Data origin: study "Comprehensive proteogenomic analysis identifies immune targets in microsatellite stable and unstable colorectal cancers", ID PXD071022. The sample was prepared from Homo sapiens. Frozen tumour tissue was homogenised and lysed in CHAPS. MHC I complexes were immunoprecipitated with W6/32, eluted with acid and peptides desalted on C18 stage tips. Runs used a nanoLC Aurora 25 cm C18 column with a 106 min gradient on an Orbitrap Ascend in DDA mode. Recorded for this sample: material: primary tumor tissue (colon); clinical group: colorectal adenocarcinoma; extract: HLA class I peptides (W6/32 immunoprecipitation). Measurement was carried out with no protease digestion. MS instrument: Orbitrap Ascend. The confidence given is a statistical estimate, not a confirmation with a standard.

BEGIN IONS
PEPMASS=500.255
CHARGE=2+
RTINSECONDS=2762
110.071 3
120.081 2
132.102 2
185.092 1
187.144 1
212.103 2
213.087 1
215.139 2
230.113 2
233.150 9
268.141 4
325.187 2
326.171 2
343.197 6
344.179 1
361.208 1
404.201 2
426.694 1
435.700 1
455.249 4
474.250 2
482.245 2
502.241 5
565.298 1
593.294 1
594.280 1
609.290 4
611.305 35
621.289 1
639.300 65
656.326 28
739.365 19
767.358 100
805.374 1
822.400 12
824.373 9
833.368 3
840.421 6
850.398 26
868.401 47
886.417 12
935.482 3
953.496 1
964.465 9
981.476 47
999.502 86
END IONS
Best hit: [Gln->pyro-Glu]-QRFSHQTL
Reliability: firm
Chemical formula: C44H66N14O13 | Theoretical neutral mass: 998.4934 Da | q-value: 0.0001 | From protein: Mediator of RNA polymerase II transcription subunit 12 (MED12, Q93074) | Location: 2014-2021 | Observed mass: 998.495 Da
Fragment annotation: H immonium at 110.071; F immonium at 120.081; y1 at 132.102; internal QT-H2O at 212.103; y2-H2O at 215.139; internal QT at 230.113; y2 at 233.150; b2 at 268.141; y3-H2O at 343.197; y3-NH3 at 344.179; y3 at 361.208; a4 at 474.250; b4 at 502.241; a5 at 611.305; b5-H2O at 621.289; b5 at 639.300; a6 at 739.365; b6 at 767.358; b7-H2O at 850.398; b7 at 868.401; p at 999.502